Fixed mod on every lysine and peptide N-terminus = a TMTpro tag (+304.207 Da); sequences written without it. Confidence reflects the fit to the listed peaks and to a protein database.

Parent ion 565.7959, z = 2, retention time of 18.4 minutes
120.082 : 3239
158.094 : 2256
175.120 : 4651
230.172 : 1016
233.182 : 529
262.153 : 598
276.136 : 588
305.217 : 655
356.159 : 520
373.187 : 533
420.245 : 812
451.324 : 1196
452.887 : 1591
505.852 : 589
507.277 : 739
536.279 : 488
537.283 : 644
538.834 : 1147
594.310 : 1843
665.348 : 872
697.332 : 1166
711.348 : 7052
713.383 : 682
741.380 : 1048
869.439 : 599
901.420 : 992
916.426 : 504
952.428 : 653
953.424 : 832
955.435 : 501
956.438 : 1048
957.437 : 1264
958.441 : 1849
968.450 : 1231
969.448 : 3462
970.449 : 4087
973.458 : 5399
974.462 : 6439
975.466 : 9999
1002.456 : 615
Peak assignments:
175.120 y1 +R
262.153 y2 +S
537.283 y4 +FQ
711.348 y6 +SS
420.245 b1 +D
507.277 b2 +S
594.310 b3 +S
741.380 b4 +F
869.439 b5 +Q
158.094 y1-NH3
373.187 y3-NH3
713.383 a4
120.082 immonium F
305.217 whole tag
Candidate peptides: {"DSSFQSR": 0.99}
PTMs: only the fixed ones | Theoretical neutral mass: 1129.5688 Da | Protein match: DNA polymerase delta catalytic subunit (Pold1, P52431) | Precursor neutral mass: 1129.577 Da | Order not shown by the fragments: none

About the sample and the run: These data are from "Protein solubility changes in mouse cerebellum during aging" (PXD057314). Organism(s): Mus musculus. Conditions of this sample: run type: fraction series; material: cerebellum; fraction: 42. Protease for the digest: trypsin. Mass spectrometer: Orbitrap Exploris 480. Fragmentation method: HCD.